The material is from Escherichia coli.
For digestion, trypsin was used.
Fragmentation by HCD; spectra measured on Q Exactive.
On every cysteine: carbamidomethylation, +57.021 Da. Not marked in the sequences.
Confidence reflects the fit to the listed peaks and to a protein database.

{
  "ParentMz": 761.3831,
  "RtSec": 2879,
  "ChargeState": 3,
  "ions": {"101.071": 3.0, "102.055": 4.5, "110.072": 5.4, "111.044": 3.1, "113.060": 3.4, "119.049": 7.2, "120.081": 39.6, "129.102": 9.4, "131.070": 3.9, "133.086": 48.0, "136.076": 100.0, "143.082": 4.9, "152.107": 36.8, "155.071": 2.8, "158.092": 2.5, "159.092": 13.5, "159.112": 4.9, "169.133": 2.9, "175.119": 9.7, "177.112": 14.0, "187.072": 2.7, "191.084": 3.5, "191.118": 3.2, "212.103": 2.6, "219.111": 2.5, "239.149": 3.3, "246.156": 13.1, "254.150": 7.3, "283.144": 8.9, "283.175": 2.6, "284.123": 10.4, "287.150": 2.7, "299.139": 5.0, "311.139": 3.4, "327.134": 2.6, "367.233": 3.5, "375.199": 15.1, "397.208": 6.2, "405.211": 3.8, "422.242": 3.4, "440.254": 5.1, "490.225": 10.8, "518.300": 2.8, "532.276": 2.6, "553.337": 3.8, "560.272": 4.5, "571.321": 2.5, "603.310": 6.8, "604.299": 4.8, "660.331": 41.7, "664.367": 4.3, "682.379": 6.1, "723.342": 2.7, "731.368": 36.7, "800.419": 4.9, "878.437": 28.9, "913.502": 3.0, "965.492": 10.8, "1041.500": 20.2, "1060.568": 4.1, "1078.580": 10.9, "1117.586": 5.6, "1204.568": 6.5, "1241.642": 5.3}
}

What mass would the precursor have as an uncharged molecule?
2281.127 Da [(m/z − 1.00728) × 3].

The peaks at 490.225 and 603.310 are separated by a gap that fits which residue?
Difference 113.085, in line with leucine or isoleucine (L/I) (residue mass 113.084).

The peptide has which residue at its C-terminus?
Arginine (R)

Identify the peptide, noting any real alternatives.
SVGK(cr)LEPGELYYFAGIDEAR (prob. 99%)

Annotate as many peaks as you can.
imm(Y) = 136.076 | y6 = 660.331 | imm(F) = 120.081 | y7 = 731.368 | y8 = 878.437 | y9 = 1041.500 | y3 = 375.199 | y2 = 246.156 | b10 = 1078.580 | y4 = 490.225 | b9 = 965.492 | internal EPG = 284.123 | y1 = 175.119 | internal YF-CO = 283.144 | internal GK(cr) = 254.150 | y5 = 603.310 | y10 = 1204.568 | internal LEPG = 397.208 | b6 = 682.379 | b11 = 1241.642 | b4 = 440.254 | internal YY-CO = 299.139 | a2 = 159.112 | imm(E) = 102.055 | internal PGELY = 560.272 | b6-H2O = 664.367 | b10-H2O = 1060.568 | b5 = 553.337 | internal GK(cr)L = 367.233 | b4-H2O = 422.242 | internal YF = 311.139 | internal FA-CO = 191.118 | internal GE = 187.072 | internal YY = 327.134 | y1-NH3 = 158.092 | internal FA = 219.111

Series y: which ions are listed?
y1, y2, y3, y4, y5, y6, y7, y8, y9 and y10.